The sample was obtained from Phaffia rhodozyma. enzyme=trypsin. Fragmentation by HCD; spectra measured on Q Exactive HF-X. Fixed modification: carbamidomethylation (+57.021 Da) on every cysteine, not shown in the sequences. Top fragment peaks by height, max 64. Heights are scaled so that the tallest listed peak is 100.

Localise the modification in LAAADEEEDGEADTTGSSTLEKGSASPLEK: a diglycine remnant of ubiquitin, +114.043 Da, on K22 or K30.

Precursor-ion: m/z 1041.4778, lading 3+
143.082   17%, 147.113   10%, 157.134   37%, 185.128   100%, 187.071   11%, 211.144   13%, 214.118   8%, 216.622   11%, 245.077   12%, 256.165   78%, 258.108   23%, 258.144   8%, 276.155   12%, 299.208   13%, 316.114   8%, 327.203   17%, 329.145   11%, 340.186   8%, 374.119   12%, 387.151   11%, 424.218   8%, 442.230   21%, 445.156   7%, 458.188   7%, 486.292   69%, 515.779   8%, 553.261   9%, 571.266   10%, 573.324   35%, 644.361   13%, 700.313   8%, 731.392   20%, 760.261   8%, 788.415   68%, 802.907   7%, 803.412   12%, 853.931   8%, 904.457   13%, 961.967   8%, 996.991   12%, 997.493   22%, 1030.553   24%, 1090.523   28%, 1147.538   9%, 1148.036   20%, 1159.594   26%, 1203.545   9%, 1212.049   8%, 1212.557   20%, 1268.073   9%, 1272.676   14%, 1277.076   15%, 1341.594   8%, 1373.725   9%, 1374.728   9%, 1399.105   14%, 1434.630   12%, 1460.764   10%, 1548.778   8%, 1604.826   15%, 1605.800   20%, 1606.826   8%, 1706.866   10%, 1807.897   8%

site: K22 | peptide: LAAADEEEDGEADTTGSSTLEK[GG]GSASPLEK. K22 accounts for y4 at 486.292, y5 at 573.324 and y8 at 788.415, which K30 cannot do.

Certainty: almost certain, 99%
Ions assigned: 185.128: b2 | 256.165: b3 | 486.292: y4 | 788.415: y8 | 157.134: a2 | 573.324: y5 | 1159.594: y10 | 1030.553: y9 | 258.108: int AAD | 997.493: y19^2+i | 442.230: b5 | 1212.557: y23^2+i | 731.392: y7 | 1148.036: y22^2+i | 327.203: b4 | 143.082: int AA | 1272.676: y11 | 299.208: a4 | 211.144: int PL | 644.361: y6 | 803.412: y15^2+i | 276.155: y2 | 996.991: y19^2 | 374.119: int DEE | 245.077: int DE | 329.145: int AAAD | 387.151: int AADE | 187.071: int AD | 1460.764: y13 | 147.113: y1 | 1268.073: y24-NH3^2 | 1374.728: y12+i | 1147.538: y22^2 | 1373.725: y12 | 553.261: b6-H2O | 1203.545: y23-NH3^2 | 515.779: y9^2 | 316.114: int ADE | 258.144: y2-H2O | 700.313: b7 | 214.118: int AAA | 340.186: int PLE | 1212.049: y23^2 | 424.218: b5-H2O | 802.907: y15^2 | 445.156: int ADEE